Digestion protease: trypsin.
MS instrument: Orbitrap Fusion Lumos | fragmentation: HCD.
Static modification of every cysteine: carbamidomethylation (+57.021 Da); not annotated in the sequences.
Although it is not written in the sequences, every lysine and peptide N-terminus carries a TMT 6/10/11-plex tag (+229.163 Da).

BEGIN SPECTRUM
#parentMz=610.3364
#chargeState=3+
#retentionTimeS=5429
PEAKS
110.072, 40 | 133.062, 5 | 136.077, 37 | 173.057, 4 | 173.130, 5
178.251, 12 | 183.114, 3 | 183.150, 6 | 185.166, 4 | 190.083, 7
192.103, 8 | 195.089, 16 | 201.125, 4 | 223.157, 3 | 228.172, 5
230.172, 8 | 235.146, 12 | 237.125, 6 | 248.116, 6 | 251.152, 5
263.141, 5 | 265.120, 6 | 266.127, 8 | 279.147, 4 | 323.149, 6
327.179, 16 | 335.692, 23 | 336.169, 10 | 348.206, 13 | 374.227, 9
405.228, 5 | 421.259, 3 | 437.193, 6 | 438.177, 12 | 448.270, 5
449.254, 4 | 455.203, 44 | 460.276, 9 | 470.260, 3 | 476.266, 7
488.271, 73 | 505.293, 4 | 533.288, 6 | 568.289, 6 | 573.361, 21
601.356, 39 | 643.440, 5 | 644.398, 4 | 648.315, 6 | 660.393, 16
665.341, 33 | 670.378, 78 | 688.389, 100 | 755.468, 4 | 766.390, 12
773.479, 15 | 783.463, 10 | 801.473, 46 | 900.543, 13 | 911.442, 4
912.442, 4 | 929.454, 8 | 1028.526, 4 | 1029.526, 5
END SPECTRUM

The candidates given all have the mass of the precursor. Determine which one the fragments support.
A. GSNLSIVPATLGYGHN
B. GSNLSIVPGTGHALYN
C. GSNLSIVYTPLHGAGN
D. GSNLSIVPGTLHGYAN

C, sequence GSNLSIVYTPLHGAGN.

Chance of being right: 99%
Peaks accounted for: 688.389 b5; 670.378 b5-H2O; 488.271 b3; 801.473 b6; 455.203 y5; 110.072 Imm-H; 601.356 b4; 136.077 Imm-Y; 665.341 y7; 573.361 a4; 195.089 internal HG; 660.393 a5; 773.479 a6; 348.206 internal PLH; 900.543 b7; 235.146 internal VY-CO; 766.390 y8; 438.177 y5-NH3; 783.463 b6-H2O; 460.276 a3; 374.227 b2; 266.127 internal HGA; 230.172 intact tag; 929.454 y9; 476.266 internal PLHGA; 190.083 y2; 533.288 internal PLHGAG; 265.120 internal YT; 568.289 y6; 648.315 y7-NH3; 323.149 internal HGAG; 237.125 internal YT-CO; 405.228 internal PLHG; 133.062 y1; 251.152 internal LH; 173.130 internal LS-CO; 1029.526 y10 isotope; 263.141 internal VY; 173.057 y2-NH3; 1028.526 y10; 449.254 internal TPLH; 201.125 internal LS; 912.442 y9-H2O isotope; 911.442 y9-H2O; 470.260 b3-H2O; 183.114 internal LS-H2O; 223.157 internal LH-CO